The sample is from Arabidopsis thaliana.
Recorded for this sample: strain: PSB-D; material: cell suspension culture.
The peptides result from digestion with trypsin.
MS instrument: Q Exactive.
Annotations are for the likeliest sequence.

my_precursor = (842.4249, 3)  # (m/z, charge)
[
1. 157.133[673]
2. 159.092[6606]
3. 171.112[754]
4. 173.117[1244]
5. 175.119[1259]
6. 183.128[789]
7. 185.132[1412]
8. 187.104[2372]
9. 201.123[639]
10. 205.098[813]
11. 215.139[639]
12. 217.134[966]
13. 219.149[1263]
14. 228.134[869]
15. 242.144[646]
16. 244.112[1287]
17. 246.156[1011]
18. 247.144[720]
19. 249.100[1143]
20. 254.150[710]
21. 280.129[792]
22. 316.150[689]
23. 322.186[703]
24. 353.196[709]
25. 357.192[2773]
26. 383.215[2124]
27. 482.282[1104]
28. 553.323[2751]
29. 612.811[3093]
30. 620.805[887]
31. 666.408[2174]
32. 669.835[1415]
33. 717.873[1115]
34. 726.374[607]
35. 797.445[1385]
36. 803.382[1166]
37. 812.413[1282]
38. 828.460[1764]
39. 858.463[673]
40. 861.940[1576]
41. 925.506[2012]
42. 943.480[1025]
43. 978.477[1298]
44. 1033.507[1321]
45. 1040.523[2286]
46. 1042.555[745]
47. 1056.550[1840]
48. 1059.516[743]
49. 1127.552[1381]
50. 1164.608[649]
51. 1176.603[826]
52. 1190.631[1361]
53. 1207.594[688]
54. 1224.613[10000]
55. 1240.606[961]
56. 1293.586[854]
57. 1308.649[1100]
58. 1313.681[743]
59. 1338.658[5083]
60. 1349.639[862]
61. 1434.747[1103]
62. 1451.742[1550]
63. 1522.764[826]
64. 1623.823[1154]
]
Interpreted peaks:
175.12 → y1
246.16 → y2
383.22 → y3
482.28 → y4
553.32 → y5
666.41 → y6
797.45 → y7
925.51 → y8
1040.52 → y9
1127.55 → y10
1224.61 → y11
612.81 → y11 2+
1338.66 → y12
669.84 → y12 2+
1451.74 → y13
726.37 → y13 2+
1522.76 → y14
1623.82 → y15
812.41 → y15 2+
171.11 → b2
357.19 → b3
803.38 → b7
1207.59 → y11-NH3
201.12 → int(VT)
228.13 → int(IN)
316.15 → int(TDV)
159.09 → Imm-W
Call: LGWMTDVVTAINPSDQMIAVHAR - 0.99
Monoisotopic mass: 2524.2566 Da
Mass error: -1.5 ppm
Matched intensity: 60%
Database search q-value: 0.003